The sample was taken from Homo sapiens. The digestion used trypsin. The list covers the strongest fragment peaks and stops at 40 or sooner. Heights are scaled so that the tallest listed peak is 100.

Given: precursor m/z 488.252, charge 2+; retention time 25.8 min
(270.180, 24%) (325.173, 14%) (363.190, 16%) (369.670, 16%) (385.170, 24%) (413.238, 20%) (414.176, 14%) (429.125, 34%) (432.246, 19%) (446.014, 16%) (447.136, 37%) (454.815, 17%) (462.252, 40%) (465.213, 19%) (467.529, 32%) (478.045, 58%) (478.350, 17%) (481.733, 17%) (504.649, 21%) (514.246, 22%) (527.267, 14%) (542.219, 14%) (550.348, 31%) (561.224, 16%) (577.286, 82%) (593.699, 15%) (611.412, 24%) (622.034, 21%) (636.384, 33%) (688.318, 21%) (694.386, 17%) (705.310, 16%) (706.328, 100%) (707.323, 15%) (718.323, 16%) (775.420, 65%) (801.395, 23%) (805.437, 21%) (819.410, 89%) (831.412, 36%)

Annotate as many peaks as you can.
462.25 y4; 577.29 y5; 706.33 y6; 819.41 y7; 270.18 b2; 514.25 b4; 688.32 y6-H2O; 801.40 y7-H2O; 447.14 internal EDSD

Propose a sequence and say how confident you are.
(cam)-VLEDSDLK [85%]

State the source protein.
Endoplasmic reticulum chaperone BiP (HSPA5, P11021), residues 345 to 352.